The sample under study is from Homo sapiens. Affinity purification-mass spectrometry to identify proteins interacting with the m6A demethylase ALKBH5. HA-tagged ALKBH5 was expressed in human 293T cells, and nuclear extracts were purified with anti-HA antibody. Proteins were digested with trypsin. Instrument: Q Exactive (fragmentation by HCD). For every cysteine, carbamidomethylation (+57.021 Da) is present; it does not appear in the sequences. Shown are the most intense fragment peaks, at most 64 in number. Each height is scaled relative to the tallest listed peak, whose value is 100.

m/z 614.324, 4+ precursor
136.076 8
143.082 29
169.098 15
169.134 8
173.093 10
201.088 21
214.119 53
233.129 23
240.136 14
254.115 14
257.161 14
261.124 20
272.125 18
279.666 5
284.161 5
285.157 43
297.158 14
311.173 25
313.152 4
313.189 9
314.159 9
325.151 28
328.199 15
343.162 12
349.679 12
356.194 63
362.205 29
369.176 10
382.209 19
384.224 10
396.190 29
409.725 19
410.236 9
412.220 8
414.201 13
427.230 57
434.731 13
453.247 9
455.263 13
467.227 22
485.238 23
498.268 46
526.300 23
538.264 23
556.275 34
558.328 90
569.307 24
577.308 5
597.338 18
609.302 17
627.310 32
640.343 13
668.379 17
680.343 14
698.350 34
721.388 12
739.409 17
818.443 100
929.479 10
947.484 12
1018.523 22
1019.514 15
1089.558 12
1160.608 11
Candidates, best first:
* EAAAAAAAAVAAAAAAAAAAEPYPVSGAK: almost certain, 99%
PTMs: none
Molecular formula: C107H172N30O36
Explained intensity: 65%
Cleavages seen: 16 of 28
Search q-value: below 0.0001
Protein match: RNA demethylase ALKBH5 (ALKBH5, Q6P6C2)
Residues: 29-57
Organism: Homo sapiens
Precursor neutral mass: 2453.267 Da
Order not shown by the fragments: E1-A2, V10-A17, P24-V25, S26-K29
Assignments: 136.08 Y immonium, 143.08 internal-AA, 173.09 a2, 201.09 b2, 214.12 internal-AAA, 233.13 internal-PY-CO, 254.12 b3-H2O, 257.16 y3-H2O, 261.12 internal-PY, 272.13 b3, 279.67 y6++, 284.16 internal-PVS, 285.16 internal-AAAA, 313.19 internal-AAAV, 325.15 b4-H2O, 343.16 b4, 362.21 y4, 369.18 internal-AAEP, 396.19 b5-H2O, 409.73 y8++, 412.22 internal-PVSGA, 414.20 b5, 467.23 b6-H2O, 485.24 b6, 538.26 b7-H2O, 556.28 b7, 558.33 y6, 609.30 b8-H2O, 627.31 b8, 680.34 b9-H2O, 698.35 b9, 721.39 y7, 818.44 y8, 929.48 y9-H2O, 947.48 y9, 1018.52 y10, 1089.56 y11, 1160.61 y12